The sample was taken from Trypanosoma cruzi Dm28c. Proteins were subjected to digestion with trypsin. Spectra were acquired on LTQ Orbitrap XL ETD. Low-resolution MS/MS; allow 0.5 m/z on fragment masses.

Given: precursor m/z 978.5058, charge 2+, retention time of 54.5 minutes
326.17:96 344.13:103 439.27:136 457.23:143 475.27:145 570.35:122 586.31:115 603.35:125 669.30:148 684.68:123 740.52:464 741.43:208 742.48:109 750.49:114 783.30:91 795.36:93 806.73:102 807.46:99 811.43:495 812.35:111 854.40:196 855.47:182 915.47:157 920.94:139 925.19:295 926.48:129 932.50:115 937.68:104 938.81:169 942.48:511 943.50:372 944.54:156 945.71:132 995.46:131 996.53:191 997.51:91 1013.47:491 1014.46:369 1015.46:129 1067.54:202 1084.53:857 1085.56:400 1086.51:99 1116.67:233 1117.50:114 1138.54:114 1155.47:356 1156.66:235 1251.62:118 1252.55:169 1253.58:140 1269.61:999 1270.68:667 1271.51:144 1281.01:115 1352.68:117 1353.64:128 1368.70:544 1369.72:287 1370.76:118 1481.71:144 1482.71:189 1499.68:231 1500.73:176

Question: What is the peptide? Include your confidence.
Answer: ETLLMVNAAAMAHQTLNK
Probability: 99%

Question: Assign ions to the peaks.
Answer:
326.17 → b3-H2O
344.13 → b3
439.27 → b4-H2O
457.23 → b4
475.27 → y4
570.35 → b5-H2O
586.31 → y5-NH3
603.35 → y5
669.30 → b6-H2O
740.52 → y6
741.43 → y6 isotope
750.49 → y14++
783.30 → b7-H2O
811.43 → y7
812.35 → y7 isotope
854.40 → b8-H2O
915.47 → a9
926.48 → b9-NH3
942.48 → y8
995.46 → y9-H2O
996.53 → b10-H2O
1013.47 → y9
1067.54 → y10-NH3
1084.53 → y10
1085.56 → y10 isotope
1138.54 → y11-NH3
1155.47 → y11
1156.66 → y11 isotope
1251.62 → y12-H2O
1252.55 → y12-NH3
1253.58 → y12-NH3 isotope
1269.61 → y12
1270.68 → y12 isotope
1353.64 → b13
1368.70 → y13
1369.72 → y13 isotope
1481.71 → b14
1482.71 → y14-NH3
1499.68 → y14
1500.73 → y14 isotope

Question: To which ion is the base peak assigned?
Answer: m/z 1269.61 = y12; the last 12 residues (NAAAMAHQTLNK), charge 1+.